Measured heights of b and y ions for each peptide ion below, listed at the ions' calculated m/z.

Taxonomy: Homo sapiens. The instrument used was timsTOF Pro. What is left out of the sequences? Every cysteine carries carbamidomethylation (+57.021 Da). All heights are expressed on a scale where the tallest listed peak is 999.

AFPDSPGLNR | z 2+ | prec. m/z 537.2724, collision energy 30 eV
459.267	999	y4
556.320	411	y5
643.352	705	y6
758.379	639	y7
855.432	793	y8

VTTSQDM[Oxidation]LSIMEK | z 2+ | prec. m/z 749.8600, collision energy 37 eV
407.196	469	y3
607.312	688	y5
632.289	999	b6
720.396	323	y6
867.431	585	y7
982.458	658	y8
1110.517	445	y9
1197.549	445	y10
1399.644	262	y12

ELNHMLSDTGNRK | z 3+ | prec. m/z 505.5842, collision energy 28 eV
417.257	739	y3
474.278	391	y4
575.326	782	y5
579.788	159	y10++
625.276	984	b5
636.809	803	y11++
690.353	507	y6
693.351	702	y12++
738.360	630	b6
777.385	717	y7
890.469	999	y8
1021.510	376	y9

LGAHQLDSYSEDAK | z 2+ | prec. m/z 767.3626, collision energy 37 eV
218.150	543	y2
333.177	392	y3
379.209	759	b4
507.267	919	b5
549.251	999	y5
620.352	448	b6
712.315	471	y6
735.378	639	b7
799.347	456	y7
914.374	416	y8
1027.458	727	y9
1155.516	663	y10
1316.575	687	b12

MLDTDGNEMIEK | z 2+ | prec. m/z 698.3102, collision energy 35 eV
461.206	999	b4
633.255	548	b6
820.387	752	y7
935.414	442	y8
1151.489	601	y10

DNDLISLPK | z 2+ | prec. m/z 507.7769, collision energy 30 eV
244.166	729	y2
345.104	346	b3
357.250	571	y3
444.282	308	y4
557.366	999	y5
571.272	511	b5
658.304	481	b6
670.450	969	y6
785.477	406	y7

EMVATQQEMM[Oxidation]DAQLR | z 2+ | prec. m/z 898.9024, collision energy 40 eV
261.090	999	b2
360.159	719	b3
416.262	342	y3
431.196	509	b4
487.299	228	y4
532.244	438	b5
602.326	509	y5
660.302	433	b6
749.361	295	y6
788.361	357	b7
880.402	295	y7
917.403	338	b8
1009.444	185	y8
1137.503	428	y9
1265.561	243	y10
1366.609	52	y11

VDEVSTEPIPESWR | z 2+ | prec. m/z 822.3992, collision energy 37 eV
344.145	955	b3
674.326	999	y5
760.336	597	b7
884.462	873	y7
1201.585	57	y10